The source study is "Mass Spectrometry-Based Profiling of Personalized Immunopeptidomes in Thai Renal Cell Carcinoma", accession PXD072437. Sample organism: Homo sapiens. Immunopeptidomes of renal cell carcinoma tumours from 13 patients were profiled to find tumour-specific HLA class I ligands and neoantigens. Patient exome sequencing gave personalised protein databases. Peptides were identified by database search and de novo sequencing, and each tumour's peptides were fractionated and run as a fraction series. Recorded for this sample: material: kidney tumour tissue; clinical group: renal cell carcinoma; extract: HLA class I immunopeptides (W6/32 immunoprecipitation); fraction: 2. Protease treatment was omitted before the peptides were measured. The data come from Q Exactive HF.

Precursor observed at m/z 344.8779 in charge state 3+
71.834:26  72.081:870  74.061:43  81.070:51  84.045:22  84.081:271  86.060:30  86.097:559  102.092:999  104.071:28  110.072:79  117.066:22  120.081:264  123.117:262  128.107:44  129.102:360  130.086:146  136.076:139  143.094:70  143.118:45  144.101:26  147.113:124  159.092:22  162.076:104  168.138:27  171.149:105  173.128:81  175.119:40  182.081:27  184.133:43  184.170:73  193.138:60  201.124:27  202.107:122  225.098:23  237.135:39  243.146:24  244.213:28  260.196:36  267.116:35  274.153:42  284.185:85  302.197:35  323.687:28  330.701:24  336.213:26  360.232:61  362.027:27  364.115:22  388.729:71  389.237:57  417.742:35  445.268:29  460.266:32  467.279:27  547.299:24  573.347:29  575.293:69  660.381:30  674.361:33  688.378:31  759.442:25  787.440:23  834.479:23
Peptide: VVDGRFVLK - 99%
Modified residues: none
Elemental formula: C48H81N13O12
Error: -0.9 ppm
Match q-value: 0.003
Residues the ladder does not order: G4-F6
Ions assigned:
ion	m/z
imm V	72.081
y1++	74.061
imm K-NH3	84.081
imm L/I	86.097
imm F	120.081
y1-H2O+	129.102
y1-NH3+	130.086
y1+	147.113
a2+	171.149
y2+	260.196
y6++	360.232
y7++	417.742
int. GRFV	460.266
y8++	467.279
b6+	674.361
y7+	834.479